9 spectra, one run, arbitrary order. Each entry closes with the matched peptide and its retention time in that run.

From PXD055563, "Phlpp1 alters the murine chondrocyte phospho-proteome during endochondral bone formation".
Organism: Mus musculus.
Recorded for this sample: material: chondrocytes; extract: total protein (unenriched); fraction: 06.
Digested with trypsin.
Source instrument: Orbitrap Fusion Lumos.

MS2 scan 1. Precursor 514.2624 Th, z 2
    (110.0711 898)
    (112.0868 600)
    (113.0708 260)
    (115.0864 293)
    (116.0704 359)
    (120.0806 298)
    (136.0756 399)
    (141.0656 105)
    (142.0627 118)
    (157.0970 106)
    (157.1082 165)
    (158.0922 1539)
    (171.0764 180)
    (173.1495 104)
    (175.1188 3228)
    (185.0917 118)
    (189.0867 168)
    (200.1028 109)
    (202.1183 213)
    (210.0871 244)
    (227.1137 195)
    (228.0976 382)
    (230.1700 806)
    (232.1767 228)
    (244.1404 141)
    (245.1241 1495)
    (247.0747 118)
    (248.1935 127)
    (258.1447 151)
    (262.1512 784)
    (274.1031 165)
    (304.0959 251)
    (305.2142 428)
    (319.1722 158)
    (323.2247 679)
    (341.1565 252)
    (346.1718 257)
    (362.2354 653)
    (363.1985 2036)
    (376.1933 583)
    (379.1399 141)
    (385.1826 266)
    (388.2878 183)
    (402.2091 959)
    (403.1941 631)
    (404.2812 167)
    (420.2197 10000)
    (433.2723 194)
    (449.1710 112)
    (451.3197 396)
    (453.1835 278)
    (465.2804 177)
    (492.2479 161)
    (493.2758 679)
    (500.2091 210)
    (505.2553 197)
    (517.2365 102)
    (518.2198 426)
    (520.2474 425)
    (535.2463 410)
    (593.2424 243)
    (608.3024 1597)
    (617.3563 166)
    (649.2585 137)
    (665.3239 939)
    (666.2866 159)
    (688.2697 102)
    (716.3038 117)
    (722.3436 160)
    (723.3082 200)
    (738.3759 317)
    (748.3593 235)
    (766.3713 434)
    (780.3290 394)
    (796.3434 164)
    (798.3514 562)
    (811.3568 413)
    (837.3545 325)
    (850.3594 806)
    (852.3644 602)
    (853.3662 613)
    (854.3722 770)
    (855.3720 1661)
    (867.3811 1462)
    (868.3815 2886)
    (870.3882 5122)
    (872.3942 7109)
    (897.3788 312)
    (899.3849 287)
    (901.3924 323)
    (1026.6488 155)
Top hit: [TMTpro]-GMDGTSR - 0.99
Peak labels:
* 112.0868 = immonium R-NH3
* 157.1082 = y1-H2O
* 158.0922 = y1-NH3
* 171.0764 = int(TS-H2O)
* 175.1188 = y1
* 189.0867 = int(TS)
* 244.1404 = y2-H2O
* 245.1241 = y2-NH3
* 247.0747 = int(MD)
* 262.1512 = y2
* 274.1031 = int(DGT)
* 304.0959 = int(MDG)
* 305.2142 = tag ion
* 346.1718 = y3-NH3
* 362.2354 = b1
* 363.1985 = y3
* 402.2091 = y4-H2O
* 403.1941 = y4-NH3
* 420.2197 = y4
* 465.2804 = a2
* 493.2758 = b2
* 505.2553 = precursor-H2O++
* 517.2365 = y5-H2O
* 518.2198 = y5-NH3
* 535.2463 = y5
* 608.3024 = b3
* 649.2585 = y6-NH3
* 665.3239 = b4
* 666.2866 = y6
* 738.3759 = a5
* 748.3593 = b5-H2O
* 766.3713 = b5
Retention time: 24.4 min

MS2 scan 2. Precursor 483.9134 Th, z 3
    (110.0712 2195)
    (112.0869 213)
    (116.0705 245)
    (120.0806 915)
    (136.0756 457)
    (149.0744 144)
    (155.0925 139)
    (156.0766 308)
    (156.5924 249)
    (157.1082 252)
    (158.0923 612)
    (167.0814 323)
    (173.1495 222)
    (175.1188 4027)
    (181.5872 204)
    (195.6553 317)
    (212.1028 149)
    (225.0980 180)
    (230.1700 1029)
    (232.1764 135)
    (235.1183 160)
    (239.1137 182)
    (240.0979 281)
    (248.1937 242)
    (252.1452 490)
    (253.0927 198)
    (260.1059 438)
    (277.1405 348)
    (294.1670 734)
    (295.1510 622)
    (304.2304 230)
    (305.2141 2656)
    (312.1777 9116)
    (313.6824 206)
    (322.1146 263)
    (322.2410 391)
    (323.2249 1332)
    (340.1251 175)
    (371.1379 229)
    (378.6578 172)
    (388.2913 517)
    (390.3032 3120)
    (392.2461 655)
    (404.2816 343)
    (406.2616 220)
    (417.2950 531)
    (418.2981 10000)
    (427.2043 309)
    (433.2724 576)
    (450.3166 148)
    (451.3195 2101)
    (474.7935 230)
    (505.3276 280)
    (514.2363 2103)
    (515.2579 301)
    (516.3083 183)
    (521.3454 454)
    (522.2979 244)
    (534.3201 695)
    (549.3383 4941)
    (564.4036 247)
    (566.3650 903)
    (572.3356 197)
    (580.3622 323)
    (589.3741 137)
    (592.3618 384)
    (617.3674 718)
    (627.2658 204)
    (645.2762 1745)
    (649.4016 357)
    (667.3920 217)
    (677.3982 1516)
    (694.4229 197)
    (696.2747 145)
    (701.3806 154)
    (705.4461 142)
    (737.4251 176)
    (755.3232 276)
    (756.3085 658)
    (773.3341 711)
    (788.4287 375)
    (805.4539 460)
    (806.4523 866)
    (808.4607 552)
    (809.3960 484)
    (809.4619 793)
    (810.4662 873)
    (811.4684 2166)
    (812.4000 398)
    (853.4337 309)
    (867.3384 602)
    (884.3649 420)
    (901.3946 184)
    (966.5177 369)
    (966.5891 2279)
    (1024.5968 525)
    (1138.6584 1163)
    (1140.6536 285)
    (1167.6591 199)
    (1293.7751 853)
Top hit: [TMTpro]-IMQQMSDHR - 0.99
Peak labels:
* 110.0712 = immonium H
* 112.0869 = immonium R-NH3
* 156.5924 = y2++
* 157.1082 = y1-H2O
* 158.0923 = y1-NH3
* 175.1188 = y1
* 225.0980 = int(DH-CO)
* 253.0927 = int(DH)
* 260.1059 = int(MQ)
* 294.1670 = y2-H2O
* 295.1510 = y2-NH3
* 305.2141 = tag ion
* 312.1777 = y2
* 322.1146 = int(SDH-H2O)
* 340.1251 = int(SDH)
* 378.6578 = y6-NH3++
* 390.3032 = a1
* 418.2981 = b1
* 427.2043 = y3
* 514.2363 = y4
* 521.3454 = a2
* 549.3383 = b2
* 627.2658 = y5-H2O
* 645.2762 = y5
* 649.4016 = a3
* 677.3982 = b3
* 755.3232 = y6-H2O
* 756.3085 = y6-NH3
* 773.3341 = y6
* 788.4287 = b4-NH3
* 805.4539 = b4
* 884.3649 = y7-NH3
* 901.3946 = y7
Retention time: 52.5 min

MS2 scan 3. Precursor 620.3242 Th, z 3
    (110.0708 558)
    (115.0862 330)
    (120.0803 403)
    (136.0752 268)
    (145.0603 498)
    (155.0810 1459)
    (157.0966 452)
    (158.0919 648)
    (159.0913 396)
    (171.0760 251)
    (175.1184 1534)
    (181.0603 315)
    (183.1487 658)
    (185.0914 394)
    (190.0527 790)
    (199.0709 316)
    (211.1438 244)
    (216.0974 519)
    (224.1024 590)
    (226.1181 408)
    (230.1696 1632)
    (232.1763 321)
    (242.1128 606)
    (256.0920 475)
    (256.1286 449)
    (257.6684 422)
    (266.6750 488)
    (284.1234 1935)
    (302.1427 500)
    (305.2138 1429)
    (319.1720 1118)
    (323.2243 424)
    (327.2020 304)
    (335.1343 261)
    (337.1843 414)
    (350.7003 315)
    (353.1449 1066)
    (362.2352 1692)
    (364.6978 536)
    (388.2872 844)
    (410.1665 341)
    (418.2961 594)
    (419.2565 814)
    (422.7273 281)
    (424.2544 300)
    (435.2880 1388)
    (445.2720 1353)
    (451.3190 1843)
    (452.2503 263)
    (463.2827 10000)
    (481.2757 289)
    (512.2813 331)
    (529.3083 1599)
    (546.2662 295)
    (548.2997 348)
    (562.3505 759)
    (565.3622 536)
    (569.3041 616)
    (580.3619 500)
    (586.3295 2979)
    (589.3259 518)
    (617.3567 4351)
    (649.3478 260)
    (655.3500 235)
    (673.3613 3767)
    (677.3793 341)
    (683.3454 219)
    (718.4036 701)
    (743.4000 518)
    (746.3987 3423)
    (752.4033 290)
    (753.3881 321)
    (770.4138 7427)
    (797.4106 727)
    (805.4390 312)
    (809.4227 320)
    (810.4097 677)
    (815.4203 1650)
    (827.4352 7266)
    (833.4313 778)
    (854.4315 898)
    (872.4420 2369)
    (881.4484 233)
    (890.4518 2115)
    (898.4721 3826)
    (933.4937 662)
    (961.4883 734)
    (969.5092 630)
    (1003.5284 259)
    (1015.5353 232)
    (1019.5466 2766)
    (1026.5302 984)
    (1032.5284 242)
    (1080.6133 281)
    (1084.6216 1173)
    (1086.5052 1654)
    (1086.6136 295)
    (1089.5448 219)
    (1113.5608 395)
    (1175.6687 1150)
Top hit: [TMTpro]-GTPGESGAAGPSGPIGSR - 0.99
Peak labels:
* 145.0603 = int(SG)
* 155.0810 = int(PG)
* 157.0966 = int(PS-CO)
* 158.0919 = y1-NH3
* 175.1184 = y1
* 183.1487 = int(PI-CO)
* 185.0914 = int(PS)
* 211.1438 = int(PI)
* 216.0974 = int(SGA)
* 224.1024 = int(GPS-H2O)
* 226.1181 = int(AGP)
* 242.1128 = int(GPS)
* 256.1286 = int(TPG)
* 284.1234 = int(PGE)
* 302.1427 = y3-NH3
* 305.2138 = tag ion
* 319.1720 = y3
* 337.1843 = y7++
* 362.2352 = b1
* 435.2880 = a2
* 445.2720 = b2-H2O
* 452.2503 = int(PSGPI)
* 463.2827 = b2
* 512.2813 = y5-NH3
* 529.3083 = y5
* 569.3041 = y6-NH3
* 586.3295 = y6
* 617.3567 = b4
* 655.3500 = y7-H2O
* 673.3613 = y7
* 718.4036 = a5
* 746.3987 = b5
* 752.4033 = y8-H2O
* 753.3881 = y8-NH3
* 770.4138 = y8
* 805.4390 = a6
* 809.4227 = y9-H2O
* 810.4097 = y9-NH3
* 815.4203 = b6-H2O
* 827.4352 = y9
* 833.4313 = b6
* 872.4420 = b7-H2O
* 881.4484 = y10-NH3
* 890.4518 = b7
* 898.4721 = y10
* 933.4937 = a8
* 961.4883 = b8
* 969.5092 = y11
* 1026.5302 = y12
* 1032.5284 = b9
* 1089.5448 = b10
* 1113.5608 = y13
Retention time: 45.7 min

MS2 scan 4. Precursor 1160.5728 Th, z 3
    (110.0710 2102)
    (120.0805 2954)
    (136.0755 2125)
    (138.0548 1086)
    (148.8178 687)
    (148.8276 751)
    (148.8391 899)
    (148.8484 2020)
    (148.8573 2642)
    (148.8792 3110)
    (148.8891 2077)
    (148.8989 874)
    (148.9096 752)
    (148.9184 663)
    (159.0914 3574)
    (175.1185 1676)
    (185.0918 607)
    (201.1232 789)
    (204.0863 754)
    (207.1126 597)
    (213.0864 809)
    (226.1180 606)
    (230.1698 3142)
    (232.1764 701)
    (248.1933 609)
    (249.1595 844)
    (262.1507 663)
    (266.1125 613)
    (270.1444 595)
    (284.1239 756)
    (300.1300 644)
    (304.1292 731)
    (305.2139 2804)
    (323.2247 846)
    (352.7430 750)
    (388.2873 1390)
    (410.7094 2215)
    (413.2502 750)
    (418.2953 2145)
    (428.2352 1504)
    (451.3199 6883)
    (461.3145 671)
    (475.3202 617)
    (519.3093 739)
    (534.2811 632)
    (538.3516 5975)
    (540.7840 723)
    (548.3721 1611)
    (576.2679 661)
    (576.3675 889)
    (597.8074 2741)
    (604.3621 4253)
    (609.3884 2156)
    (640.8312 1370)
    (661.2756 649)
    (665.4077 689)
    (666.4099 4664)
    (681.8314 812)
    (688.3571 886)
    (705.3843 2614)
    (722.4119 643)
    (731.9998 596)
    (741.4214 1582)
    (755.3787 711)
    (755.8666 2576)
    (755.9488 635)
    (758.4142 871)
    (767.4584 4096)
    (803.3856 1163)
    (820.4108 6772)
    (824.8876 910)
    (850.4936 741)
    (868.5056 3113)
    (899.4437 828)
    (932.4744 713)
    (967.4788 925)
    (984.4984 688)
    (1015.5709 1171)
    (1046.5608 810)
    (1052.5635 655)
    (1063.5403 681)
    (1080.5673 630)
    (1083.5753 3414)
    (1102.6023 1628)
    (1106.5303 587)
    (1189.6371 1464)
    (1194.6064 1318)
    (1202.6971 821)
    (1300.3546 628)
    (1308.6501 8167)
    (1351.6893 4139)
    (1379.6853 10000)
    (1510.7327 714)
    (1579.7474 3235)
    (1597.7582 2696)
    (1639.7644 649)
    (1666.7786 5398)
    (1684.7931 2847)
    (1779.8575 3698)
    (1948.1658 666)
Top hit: [TMTpro]-REDDFLNNAMSSLYSGWSSFTTGASK[TMTpro] - 0.99
Peak labels:
* 120.0805 = immonium F
* 136.0755 = immonium Y
* 159.0914 = immonium W
* 201.1232 = int(SL)
* 300.1300 = int(NNA)
* 305.2139 = tag ion
* 410.7094 = b4++
* 451.3199 = y1
* 461.3145 = b1
* 538.3516 = y2
* 540.7840 = b6++
* 597.8074 = b7++
* 609.3884 = y3
* 666.4099 = y4
* 681.8314 = b9-NH3++
* 688.3571 = y10++
* 705.3843 = b3
* 755.8666 = b10++
* 767.4584 = y5
* 803.3856 = b4-NH3
* 820.4108 = b4
* 850.4936 = y6-H2O
* 868.5056 = y6
* 899.4437 = b13++
* 967.4788 = b5
* 1015.5709 = y7
* 1052.5635 = a6
* 1063.5403 = b6-NH3
* 1080.5673 = b6
* 1102.6023 = y8
* 1189.6371 = y9
* 1194.6064 = b7
* 1308.6501 = b8
* 1351.6893 = a9
* 1379.6853 = b9
* 1510.7327 = b10
* 1579.7474 = b11-H2O
* 1597.7582 = b11
* 1666.7786 = b12-H2O
* 1684.7931 = b12
* 1779.8575 = b13-H2O
Retention time: 123.2 min

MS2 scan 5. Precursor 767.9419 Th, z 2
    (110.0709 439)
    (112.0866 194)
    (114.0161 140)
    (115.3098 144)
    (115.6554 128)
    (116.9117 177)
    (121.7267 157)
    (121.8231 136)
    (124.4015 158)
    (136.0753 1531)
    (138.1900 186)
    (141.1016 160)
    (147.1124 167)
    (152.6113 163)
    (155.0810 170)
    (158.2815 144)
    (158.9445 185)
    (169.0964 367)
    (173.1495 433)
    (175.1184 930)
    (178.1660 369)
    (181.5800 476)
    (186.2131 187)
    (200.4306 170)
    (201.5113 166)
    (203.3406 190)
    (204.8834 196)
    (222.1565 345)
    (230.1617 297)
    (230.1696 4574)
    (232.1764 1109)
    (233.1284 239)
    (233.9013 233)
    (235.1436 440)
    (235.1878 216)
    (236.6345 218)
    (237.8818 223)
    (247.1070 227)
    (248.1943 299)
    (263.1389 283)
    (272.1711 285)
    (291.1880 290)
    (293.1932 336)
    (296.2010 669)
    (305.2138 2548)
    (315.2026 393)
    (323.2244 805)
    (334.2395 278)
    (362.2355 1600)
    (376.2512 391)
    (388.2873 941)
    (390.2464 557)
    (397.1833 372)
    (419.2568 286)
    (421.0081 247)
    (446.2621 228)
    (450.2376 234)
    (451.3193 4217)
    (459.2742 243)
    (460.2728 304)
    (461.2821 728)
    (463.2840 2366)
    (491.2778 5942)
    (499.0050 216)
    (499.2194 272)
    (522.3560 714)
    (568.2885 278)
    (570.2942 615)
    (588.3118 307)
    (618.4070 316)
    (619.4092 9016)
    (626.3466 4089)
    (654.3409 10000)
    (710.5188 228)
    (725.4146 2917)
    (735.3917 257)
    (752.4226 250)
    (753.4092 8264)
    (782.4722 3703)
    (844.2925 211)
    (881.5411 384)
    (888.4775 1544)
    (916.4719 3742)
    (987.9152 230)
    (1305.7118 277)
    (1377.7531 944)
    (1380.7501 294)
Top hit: [TMTpro]-GEYVYPAK[TMTpro] - 0.99
Peak labels:
* 136.0753 = immonium Y
* 141.1016 = int(PA-CO)
* 169.0964 = int(PA)
* 235.1436 = int(YV-CO)
* 263.1389 = int(YV)
* 305.2138 = tag ion
* 334.2395 = a1
* 362.2355 = b1
* 451.3193 = y1
* 463.2840 = a2
* 491.2778 = b2
* 522.3560 = y2
* 619.4092 = y3
* 626.3466 = a3
* 654.3409 = b3
* 725.4146 = a4
* 735.3917 = b4-H2O
* 753.4092 = b4
* 782.4722 = y4
* 881.5411 = y5
* 888.4775 = a5
* 916.4719 = b5
Retention time: 64.6 min

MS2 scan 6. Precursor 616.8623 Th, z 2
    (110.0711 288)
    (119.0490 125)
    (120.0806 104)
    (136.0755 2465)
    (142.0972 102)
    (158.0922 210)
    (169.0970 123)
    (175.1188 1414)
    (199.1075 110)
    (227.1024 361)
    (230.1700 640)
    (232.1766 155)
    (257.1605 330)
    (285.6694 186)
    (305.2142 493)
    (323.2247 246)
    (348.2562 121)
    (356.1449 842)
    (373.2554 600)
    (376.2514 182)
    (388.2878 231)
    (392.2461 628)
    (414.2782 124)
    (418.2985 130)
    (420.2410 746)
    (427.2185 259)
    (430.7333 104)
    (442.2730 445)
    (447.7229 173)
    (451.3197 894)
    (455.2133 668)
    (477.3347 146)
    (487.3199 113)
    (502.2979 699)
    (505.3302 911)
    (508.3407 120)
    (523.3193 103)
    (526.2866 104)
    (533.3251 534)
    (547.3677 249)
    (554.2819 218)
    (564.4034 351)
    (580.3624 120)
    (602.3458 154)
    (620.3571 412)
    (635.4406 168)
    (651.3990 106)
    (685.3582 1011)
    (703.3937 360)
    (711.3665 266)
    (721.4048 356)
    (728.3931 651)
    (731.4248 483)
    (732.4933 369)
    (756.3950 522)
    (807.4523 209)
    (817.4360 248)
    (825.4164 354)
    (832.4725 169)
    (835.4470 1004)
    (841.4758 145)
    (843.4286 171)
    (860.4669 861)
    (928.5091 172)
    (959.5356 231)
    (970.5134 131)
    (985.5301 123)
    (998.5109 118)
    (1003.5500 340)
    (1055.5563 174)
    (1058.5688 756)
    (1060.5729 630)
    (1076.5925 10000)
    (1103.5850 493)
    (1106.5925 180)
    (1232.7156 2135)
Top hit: [TMTpro]-SLPEEVVR - 0.99
Peak labels:
* 158.0922 = y1-NH3
* 175.1188 = y1
* 257.1605 = y2-NH3
* 305.2142 = tag ion
* 373.2554 = y3
* 392.2461 = b1
* 477.3347 = a2
* 487.3199 = b2-H2O
* 502.2979 = y4
* 505.3302 = b2
* 711.3665 = y6-NH3
* 728.3931 = y6
* 731.4248 = b4
* 832.4725 = a5
* 841.4758 = y7
* 860.4669 = b5
* 959.5356 = b6
* 1232.7156 = precursor
Retention time: 64.6 min

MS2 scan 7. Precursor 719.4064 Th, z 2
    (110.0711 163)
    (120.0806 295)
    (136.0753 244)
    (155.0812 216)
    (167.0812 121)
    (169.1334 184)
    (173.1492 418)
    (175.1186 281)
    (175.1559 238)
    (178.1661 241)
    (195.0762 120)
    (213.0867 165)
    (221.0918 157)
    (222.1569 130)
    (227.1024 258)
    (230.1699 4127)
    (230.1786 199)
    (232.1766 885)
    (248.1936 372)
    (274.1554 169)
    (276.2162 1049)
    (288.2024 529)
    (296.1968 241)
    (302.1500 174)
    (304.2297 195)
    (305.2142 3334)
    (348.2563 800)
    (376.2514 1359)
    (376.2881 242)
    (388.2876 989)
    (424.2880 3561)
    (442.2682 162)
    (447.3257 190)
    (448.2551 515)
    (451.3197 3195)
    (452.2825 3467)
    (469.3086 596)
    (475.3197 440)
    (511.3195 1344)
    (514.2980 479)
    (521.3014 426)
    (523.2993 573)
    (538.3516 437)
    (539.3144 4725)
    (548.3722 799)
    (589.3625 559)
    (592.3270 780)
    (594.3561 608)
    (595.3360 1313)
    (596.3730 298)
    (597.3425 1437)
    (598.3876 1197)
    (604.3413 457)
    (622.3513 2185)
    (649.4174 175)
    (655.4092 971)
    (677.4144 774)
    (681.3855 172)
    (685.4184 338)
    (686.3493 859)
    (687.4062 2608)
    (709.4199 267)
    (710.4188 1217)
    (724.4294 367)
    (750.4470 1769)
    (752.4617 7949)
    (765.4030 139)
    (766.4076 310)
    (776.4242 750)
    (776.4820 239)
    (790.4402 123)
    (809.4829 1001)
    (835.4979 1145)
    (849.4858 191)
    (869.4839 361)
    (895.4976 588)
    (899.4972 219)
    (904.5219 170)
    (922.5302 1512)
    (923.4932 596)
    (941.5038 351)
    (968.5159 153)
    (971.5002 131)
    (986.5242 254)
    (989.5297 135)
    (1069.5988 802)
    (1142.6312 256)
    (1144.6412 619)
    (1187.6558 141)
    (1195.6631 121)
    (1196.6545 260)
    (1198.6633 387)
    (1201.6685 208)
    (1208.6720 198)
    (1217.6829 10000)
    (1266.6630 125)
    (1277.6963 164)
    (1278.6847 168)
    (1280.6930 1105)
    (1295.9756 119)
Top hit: [TMTpro]-FSM[Oxidation]PGFK[TMTpro] - 0.99
Peak labels:
* 120.0806 = immonium F
* 302.1500 = int(PGF)
* 305.2142 = tag ion
* 424.2880 = a1
* 451.3197 = y1
* 452.2825 = b1
* 511.3195 = a2
* 521.3014 = b2-H2O
* 539.3144 = b2
* 598.3876 = y2
* 622.3513 = b3-CH4SO
* 655.4092 = y3
* 686.3493 = b3
* 687.4062 = precursor-CH4SO++
* 752.4617 = y4
* 776.4242 = b5-CH4SO
* 835.4979 = y5-CH4SO
* 899.4972 = y5
* 922.5302 = y6-CH4SO
* 923.4932 = b6-CH4SO
* 968.5159 = y6-H2O
* 986.5242 = y6
Retention time: 75.6 min

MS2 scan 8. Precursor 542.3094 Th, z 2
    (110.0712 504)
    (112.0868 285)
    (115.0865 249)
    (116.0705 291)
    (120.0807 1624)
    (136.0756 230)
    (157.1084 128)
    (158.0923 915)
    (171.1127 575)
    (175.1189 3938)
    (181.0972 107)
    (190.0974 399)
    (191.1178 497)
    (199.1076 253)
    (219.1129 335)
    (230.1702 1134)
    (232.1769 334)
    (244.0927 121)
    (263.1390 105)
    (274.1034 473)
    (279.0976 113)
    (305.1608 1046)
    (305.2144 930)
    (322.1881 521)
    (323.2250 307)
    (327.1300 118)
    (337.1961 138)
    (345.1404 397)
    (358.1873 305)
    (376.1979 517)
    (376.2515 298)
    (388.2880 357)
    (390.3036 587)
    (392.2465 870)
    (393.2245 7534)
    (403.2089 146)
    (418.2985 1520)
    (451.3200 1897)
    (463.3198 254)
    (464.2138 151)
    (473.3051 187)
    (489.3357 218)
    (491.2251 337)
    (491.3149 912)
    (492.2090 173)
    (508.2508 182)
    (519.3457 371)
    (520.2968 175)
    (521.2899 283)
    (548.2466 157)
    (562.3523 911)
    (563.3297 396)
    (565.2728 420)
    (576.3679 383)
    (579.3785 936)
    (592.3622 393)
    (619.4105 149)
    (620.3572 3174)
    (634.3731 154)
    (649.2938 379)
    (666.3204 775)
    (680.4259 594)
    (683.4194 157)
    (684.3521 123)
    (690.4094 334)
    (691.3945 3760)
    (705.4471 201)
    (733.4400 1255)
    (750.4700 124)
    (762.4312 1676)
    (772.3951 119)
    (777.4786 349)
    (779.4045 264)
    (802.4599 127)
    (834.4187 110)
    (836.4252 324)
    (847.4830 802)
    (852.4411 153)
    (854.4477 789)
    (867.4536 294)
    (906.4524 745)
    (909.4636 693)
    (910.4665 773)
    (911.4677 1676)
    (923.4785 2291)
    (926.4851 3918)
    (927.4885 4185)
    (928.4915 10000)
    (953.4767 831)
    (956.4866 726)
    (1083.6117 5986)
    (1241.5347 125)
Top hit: [TMTpro]-LTGDAFR - 0.99
Peak labels:
* 112.0868 = immonium R-NH3
* 120.0807 = immonium F
* 157.1084 = y1-H2O
* 158.0923 = y1-NH3
* 175.1189 = y1
* 244.0927 = int(GDA)
* 274.1034 = int(TGD)
* 305.1608 = y2-NH3
* 305.2144 = tag ion
* 322.1881 = y2
* 345.1404 = int(TGDA)
* 376.1979 = y3-NH3
* 390.3036 = a1
* 393.2245 = y3
* 418.2985 = b1
* 491.2251 = y4-NH3
* 508.2508 = y4
* 519.3457 = b2
* 548.2466 = y5-NH3
* 565.2728 = y5
* 576.3679 = b3
* 649.2938 = y6-NH3
* 666.3204 = y6
* 691.3945 = b4
* 762.4312 = b5
* 1083.6117 = precursor
Retention time: 64.5 min

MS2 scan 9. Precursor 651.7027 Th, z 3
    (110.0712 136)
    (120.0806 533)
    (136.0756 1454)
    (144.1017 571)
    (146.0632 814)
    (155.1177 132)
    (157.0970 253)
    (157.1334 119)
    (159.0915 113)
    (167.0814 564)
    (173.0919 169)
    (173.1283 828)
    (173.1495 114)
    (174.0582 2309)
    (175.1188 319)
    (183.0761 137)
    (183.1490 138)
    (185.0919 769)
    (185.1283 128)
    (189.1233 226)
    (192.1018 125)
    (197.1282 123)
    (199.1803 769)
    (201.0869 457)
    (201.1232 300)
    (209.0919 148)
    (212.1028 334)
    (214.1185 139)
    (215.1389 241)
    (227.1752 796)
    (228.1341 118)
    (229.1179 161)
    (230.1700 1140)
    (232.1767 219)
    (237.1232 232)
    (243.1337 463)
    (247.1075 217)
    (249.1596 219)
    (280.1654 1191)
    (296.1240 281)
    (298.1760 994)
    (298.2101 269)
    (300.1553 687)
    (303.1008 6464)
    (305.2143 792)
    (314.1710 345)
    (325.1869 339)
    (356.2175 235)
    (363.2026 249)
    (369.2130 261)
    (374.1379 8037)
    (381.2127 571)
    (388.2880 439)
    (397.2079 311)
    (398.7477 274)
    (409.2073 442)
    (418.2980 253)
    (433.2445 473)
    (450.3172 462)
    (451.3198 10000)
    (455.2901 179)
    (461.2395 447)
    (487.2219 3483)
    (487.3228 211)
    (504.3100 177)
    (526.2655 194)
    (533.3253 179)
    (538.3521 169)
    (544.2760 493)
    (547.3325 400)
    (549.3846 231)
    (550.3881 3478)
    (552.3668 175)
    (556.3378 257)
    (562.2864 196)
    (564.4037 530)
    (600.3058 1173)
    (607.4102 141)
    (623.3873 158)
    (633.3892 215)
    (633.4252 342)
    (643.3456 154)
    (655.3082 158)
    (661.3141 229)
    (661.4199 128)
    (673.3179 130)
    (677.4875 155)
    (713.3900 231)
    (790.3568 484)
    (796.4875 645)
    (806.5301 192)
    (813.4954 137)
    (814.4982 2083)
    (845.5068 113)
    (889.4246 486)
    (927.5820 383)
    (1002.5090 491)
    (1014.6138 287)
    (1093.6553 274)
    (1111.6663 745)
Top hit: [Acetyl]-MEALILEPSLYTVK[TMTpro] - 0.99
Peak labels:
* 136.0756 = immonium Y
* 146.0632 = a1
* 157.0970 = int(PS-CO)
* 157.1334 = int(AL-CO)
* 167.0814 = int(PS-H2O)
* 173.0919 = int(EA-CO)
* 173.1283 = int(SL-CO)
* 174.0582 = b1
* 183.0761 = int(EA-H2O)
* 185.0919 = int(PS)
* 185.1283 = int(AL)
* 199.1803 = int(LI-CO)
* 201.0869 = int(EA)
* 201.1232 = int(SL)
* 215.1389 = int(LE-CO)
* 227.1752 = int(LI)
* 243.1337 = int(LE)
* 280.1654 = int(PSL-H2O)
* 298.1760 = int(PSL)
* 298.2101 = int(ALI)
* 303.1008 = b2
* 305.2143 = tag ion
* 314.1710 = int(EAL)
* 356.2175 = int(ILE)
* 374.1379 = b3
* 398.7477 = y4-H2O++
* 451.3198 = y1
* 455.2901 = y5-H2O++
* 461.2395 = int(PSLY)
* 487.2219 = b4
* 547.3325 = y7-H2O++
* 550.3881 = y2
* 556.3378 = y7++
* 562.2864 = int(PSLYT)
* 600.3058 = b5
* 633.4252 = y3-H2O
* 713.3900 = b6
* 796.4875 = y4-H2O
* 814.4982 = y4
* 927.5820 = y5
* 1014.6138 = y6
* 1093.6553 = y7-H2O
* 1111.6663 = y7
Retention time: 129.8 min